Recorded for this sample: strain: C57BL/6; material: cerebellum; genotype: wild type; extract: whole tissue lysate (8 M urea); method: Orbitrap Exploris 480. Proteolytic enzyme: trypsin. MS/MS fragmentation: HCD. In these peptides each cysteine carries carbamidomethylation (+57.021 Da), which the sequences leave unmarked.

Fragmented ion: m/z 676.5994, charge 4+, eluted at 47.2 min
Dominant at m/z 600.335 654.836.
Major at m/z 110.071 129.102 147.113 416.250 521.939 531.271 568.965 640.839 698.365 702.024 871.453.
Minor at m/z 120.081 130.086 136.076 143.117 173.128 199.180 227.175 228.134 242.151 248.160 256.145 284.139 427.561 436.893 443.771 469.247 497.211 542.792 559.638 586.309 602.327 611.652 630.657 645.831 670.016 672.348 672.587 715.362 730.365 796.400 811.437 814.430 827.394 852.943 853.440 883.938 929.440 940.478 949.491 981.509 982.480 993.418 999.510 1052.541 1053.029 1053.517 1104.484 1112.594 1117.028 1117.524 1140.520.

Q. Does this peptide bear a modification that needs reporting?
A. The answer is no.

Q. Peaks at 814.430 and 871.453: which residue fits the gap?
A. The distance between the peaks is 57.023, which fits the residue mass of glycine (G), 57.021.

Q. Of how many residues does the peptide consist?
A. Its length is 24 residues.

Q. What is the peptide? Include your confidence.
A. RRASLEEIESHPWLQGVDPSPATK, 0.99

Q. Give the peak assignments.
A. {"147.113": "y_1", "248.160": "y_2", "416.250": "y_4", "600.335": "y_6", "715.362": "y_7", "814.430": "y_8", "871.453": "y_9", "999.510": "y_10", "1112.594": "y_11", "698.365": "y_13 2+", "542.792": "b_9 2+", "586.309": "b_10 2+", "654.836": "b_11 2+", "436.893": "b_11 3+", "469.247": "b_12 3+", "796.400": "b_13 2+", "531.271": "b_13 3+", "852.943": "b_14 2+", "568.965": "b_14 3+", "611.652": "b_15 3+", "630.657": "b_16 3+", "1052.541": "b_18 2+", "702.024": "b_18 3+", "129.102": "y_1-H2O", "130.086": "y_1-NH3", "853.440": "y_9-H2O", "982.480": "y_10-NH3", "640.839": "y_12-H2O 2+", "645.831": "b_11-H2O 2+", "672.348": "prec-NH3 4+", "242.151": "int. LQ", "256.145": "int. PW-CO", "284.139": "int. PW", "110.071": "immonium H"}

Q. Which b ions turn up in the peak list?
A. b9, b10, b11, b12, b13, b14, b15, b16 and b18.

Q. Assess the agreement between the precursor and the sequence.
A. The theoretical value, m/z 676.6017, yields a relative error of -3.4 ppm.